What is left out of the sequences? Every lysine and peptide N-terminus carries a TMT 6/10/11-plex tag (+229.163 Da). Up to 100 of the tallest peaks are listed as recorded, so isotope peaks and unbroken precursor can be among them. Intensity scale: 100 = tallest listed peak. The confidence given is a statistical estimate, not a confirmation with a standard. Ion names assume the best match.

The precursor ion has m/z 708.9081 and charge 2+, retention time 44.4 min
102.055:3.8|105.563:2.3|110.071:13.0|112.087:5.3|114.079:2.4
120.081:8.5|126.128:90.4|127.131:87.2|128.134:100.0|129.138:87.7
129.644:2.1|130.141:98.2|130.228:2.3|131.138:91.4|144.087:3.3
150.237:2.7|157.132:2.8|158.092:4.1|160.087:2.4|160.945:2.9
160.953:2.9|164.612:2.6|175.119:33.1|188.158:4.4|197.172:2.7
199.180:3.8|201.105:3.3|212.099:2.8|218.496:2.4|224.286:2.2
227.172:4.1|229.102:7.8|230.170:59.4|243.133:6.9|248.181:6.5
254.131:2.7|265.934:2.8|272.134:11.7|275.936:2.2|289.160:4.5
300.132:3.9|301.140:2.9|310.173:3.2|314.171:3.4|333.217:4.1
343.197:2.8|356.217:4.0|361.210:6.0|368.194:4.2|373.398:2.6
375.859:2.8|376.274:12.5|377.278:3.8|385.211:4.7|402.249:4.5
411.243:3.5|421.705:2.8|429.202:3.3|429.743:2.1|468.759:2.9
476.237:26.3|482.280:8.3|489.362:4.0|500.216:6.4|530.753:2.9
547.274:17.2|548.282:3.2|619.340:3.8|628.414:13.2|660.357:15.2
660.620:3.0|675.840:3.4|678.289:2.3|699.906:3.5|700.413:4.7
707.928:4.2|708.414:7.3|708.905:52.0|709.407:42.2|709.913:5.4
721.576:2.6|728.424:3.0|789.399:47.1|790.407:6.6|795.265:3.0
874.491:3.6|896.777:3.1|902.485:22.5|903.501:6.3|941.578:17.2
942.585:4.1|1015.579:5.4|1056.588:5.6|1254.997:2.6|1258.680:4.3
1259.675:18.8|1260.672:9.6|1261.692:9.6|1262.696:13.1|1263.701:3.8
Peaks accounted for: 102.06 -> imm(E), 112.09 -> imm(R-17), 126.13 -> reporter ion, 127.13 -> reporter ion, 128.13 -> reporter ion, 129.14 -> reporter ion, 130.14 -> reporter ion, 131.14 -> reporter ion, 158.09 -> y1-17, 175.12 -> y1, 230.17 -> whole tag, 243.13 -> internal-LE, 272.13 -> y2-17, 289.16 -> y2, 314.17 -> internal-ALE, 333.22 -> a1, 356.22 -> internal-LEL, 361.21 -> b1, 402.25 -> y3, 476.24 -> b2, 547.27 -> b3, 548.28 -> b3 isotope, 628.41 -> y5, 660.36 -> b4, 699.91 -> parent-18^2+, 700.41 -> parent-18^2+ isotope, 708.91 -> parent^2+, 709.41 -> parent^2+ isotope, 709.91 -> parent^2+ 2nd isotope, 789.40 -> b5, 790.41 -> b5 isotope, 874.49 -> a6, 902.49 -> b6, 941.58 -> y8, 942.59 -> y8 isotope
Peptide call: MDALELLLNR, probability 0.85
Elemental formula: C59[13C]4H110N15[15N]O18S
Share of listed intensity explained: 77%
Measured neutral mass: 1415.802 Da

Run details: A single TMT-labelled proteomics run of an Erwinia sample, apparently testing acquisition settings (Top10 HCD, isolation width 2, stepped collision energy 45, 60 min gradient). Enzymatic digestion was performed using trypsin. The fragments were produced by HCD.